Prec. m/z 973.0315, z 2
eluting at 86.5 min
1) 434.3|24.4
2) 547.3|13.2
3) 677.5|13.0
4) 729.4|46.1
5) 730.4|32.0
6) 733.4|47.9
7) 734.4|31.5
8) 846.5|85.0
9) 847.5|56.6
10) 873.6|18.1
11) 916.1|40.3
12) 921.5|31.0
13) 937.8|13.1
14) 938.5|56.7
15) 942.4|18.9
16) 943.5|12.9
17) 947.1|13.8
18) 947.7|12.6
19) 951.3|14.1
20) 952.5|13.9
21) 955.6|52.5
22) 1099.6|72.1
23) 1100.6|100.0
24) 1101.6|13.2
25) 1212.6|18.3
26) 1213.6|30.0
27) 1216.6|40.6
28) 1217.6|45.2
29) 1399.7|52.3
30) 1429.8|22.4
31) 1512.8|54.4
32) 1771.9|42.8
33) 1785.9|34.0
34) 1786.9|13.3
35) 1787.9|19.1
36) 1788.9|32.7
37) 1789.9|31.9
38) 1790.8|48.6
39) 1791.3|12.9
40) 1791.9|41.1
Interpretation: (tmtpro)-ELGELPGTDLVGGLDR, 0.90
Modified residues: a TMTpro tag on the N-terminus
Chemical formula: C78[13C]7H142N20[15N]2O29
Mass error: -0.2 ppm
Share of listed intensity explained: 30%
Backbone bonds with an ion: 6 of 15
From protein: NADPH:quinone reductase (KY5_7001, A0A291QJW8)
Protein positions: 103-118
Taxon: Streptomyces formicae
Neutral mass: 1944.048 Da
Order not fixed by the main ion series: G3-E4, G7-D9, L10-R16
Peaks accounted for:
1) 434.3|24.4 [b1]
2) 547.3|13.2 [b2]
3) 677.5|13.0 [unassigned]
4) 729.4|46.1 [y7]
5) 730.4|32.0 [unassigned]
6) 733.4|47.9 [b4]
7) 734.4|31.5 [unassigned]
8) 846.5|85.0 [b5]
9) 847.5|56.6 [b5 13C]
10) 873.6|18.1 [unassigned]
11) 916.1|40.3 [unassigned]
12) 921.5|31.0 [unassigned]
13) 937.8|13.1 [unassigned]
14) 938.5|56.7 [unassigned]
15) 942.4|18.9 [unassigned]
16) 943.5|12.9 [b6]
17) 947.1|13.8 [unassigned]
18) 947.7|12.6 [unassigned]
19) 951.3|14.1 [unassigned]
20) 952.5|13.9 [unassigned]
21) 955.6|52.5 [unassigned]
22) 1099.6|72.1 [y11]
23) 1100.6|100.0 [unassigned]
24) 1101.6|13.2 [unassigned]
25) 1212.6|18.3 [y12]
26) 1213.6|30.0 [unassigned]
27) 1216.6|40.6 [b9]
28) 1217.6|45.2 [unassigned]
29) 1399.7|52.3 [unassigned]
30) 1429.8|22.4 [unassigned]
31) 1512.8|54.4 [unassigned]
32) 1771.9|42.8 [unassigned]
33) 1785.9|34.0 [unassigned]
34) 1786.9|13.3 [unassigned]
35) 1787.9|19.1 [unassigned]
36) 1788.9|32.7 [unassigned]
37) 1789.9|31.9 [unassigned]
38) 1790.8|48.6 [unassigned]
39) 1791.3|12.9 [unassigned]
40) 1791.9|41.1 [unassigned]

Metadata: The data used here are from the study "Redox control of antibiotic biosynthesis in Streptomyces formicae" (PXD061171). Organism of origin: Streptomyces formicae. Sample details: material: whole-cell biomass; medium: SFM agar; time: 5 days growth. Enzymatic digestion was performed using trypsin. Peptides were fragmented with CID and the spectra were recorded on Orbitrap Eclipse. Fragments were measured at unit resolution, so match them within 0.5 m/z.